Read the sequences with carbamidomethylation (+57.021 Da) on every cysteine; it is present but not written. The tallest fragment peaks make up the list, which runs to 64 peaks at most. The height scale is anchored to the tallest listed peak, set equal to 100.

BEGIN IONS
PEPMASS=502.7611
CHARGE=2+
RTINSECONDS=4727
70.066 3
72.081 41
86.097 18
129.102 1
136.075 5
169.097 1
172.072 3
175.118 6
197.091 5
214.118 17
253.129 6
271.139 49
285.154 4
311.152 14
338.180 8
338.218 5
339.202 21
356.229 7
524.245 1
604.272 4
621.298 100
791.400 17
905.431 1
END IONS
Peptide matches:
  VNGLPGEYR, 0.99
Chemical formula: C44H69N13O14
Calculated monoisotopic mass: 1003.5087 Da
Mass error: -1.0 ppm
Intensity explained: 89%
From protein: Carbohydrate-selective porin (oprB-I, Q88P34)
Position in protein: 256-264
Organism: Pseudomonas putida
Observed mass: 1003.508 Da
Stretches of unproven order: V1-N2, G6-E7
Fragment annotation: 621.298 (y5); 271.139 (b3); 72.081 (Imm-V); 86.097 (Imm-L/I); 214.118 (b2); 791.400 (y7); 311.152 (y5^2+); 338.180 (y2); 175.118 (y1); 253.129 (b3-H2O); 136.075 (Imm-Y); 197.091 (b2-NH3); 285.154 (int. NGL); 604.272 (y5-NH3); 70.066 (Imm-P); 172.072 (int. NG); 524.245 (y4)

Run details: Biological source: Pseudomonas putida KT2440. Sample details: strain: PaW85 (KT2440 isogenic); material: whole cells; genotype: truA deletion; medium: M9 glucose + casamino acids; time: mid-log phase. The protease here was trypsin. The instrument in this experiment was LTQ Orbitrap XL.